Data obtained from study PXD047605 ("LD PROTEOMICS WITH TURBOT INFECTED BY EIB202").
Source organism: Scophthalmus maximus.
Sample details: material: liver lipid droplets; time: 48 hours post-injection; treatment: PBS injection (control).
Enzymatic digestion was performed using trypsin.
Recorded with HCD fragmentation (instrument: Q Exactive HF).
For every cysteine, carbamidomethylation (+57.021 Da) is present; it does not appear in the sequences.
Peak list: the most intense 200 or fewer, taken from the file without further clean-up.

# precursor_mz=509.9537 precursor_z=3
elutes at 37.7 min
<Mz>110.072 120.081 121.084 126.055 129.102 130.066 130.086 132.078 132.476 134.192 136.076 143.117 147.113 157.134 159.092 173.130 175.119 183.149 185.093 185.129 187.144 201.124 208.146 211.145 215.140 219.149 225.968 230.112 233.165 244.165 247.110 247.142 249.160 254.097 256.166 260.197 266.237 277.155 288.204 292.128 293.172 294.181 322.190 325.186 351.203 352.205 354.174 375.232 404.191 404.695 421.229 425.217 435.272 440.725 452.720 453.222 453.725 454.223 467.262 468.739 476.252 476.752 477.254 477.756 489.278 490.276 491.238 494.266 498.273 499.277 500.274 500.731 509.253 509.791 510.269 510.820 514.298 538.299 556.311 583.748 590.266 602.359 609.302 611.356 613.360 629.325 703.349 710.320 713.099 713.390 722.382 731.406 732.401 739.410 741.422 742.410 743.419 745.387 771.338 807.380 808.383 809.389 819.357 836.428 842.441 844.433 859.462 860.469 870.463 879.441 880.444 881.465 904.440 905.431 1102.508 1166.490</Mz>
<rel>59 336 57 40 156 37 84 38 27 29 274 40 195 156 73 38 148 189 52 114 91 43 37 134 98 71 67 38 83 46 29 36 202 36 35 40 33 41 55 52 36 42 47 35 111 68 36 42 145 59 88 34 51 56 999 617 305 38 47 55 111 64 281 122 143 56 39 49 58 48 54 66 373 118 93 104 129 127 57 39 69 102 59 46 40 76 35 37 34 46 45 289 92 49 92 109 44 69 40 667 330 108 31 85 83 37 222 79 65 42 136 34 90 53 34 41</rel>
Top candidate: LAAAGATIQELNTVR
Confidence: 0.99
Mods: none | Chemical formula: C65H114N20O22 | Monoisotopic mass: 1526.8417 Da | Matched intensity: 15% | Bonds covered: 9 of 14 | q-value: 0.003 | Measured neutral mass: 1526.839 Da | Order taken from the database: L1-A2, A4-T7, T13-V14
What each peak is: y1 +R at 175.119 | y3 +TV at 375.232 | y4 +N at 489.278 | y5 +L at 602.359 | y6 +E at 731.406 | y7 +Q at 859.462 | b2 +LA at 185.129 | b3 +A at 256.166 | b7 at 556.311 | y5-NH3 2+ at 293.172 | y6-H2O at 713.390 | y7-NH3 at 842.441 | y7-H2O 2+ at 421.229 | b7-H2O at 538.299 | a2 at 157.134 | y7 isotope at 860.469
Probably co-isolated: ALNIDFATR (2+, m/z 510.78): y5 at 609.302 | y6 at 722.382 | b7 at 745.387 | y7 at 836.428